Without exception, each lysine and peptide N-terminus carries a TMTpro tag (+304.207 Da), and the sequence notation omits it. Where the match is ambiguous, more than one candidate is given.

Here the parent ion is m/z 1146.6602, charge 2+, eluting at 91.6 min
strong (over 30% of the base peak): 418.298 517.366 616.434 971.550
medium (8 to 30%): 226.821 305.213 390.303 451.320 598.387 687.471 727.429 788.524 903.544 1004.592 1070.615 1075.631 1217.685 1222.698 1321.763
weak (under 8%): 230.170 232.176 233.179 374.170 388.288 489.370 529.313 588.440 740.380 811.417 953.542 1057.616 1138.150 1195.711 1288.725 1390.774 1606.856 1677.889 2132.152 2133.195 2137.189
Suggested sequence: LVVATDTAFVPFEFK
Confidence: firm, 99%
Molecular formula: C98[13C]14H172N18[15N]4O28 | Theoretical neutral mass: 2291.3063 Da | Mass error: -0.2 ppm | Intensity explained: 84% | Cleavages seen: 13 of 14 | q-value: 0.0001 | Order not shown by the fragments: P11-F12
Peak annotations:
mz,ion
305.213,cleaved tag
374.170,internal-PFE
390.303,a1
418.298,b1
451.320,y1
489.370,a2
517.366,b2
588.440,a3
598.387,y2
616.434,b3
687.471,b4
727.429,y3
788.524,b5
903.544,b6
953.542,y5-H2O
971.550,y5
1004.592,b7
1057.616,b8-H2O
1070.615,y6
1075.631,b8
1138.150,parent-NH3(2+)
1217.685,y7
1222.698,b9
1288.725,y8
1321.763,b10

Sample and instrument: Protein digestion was performed with trypsin. What were the spectra measured on? Orbitrap Fusion Lumos.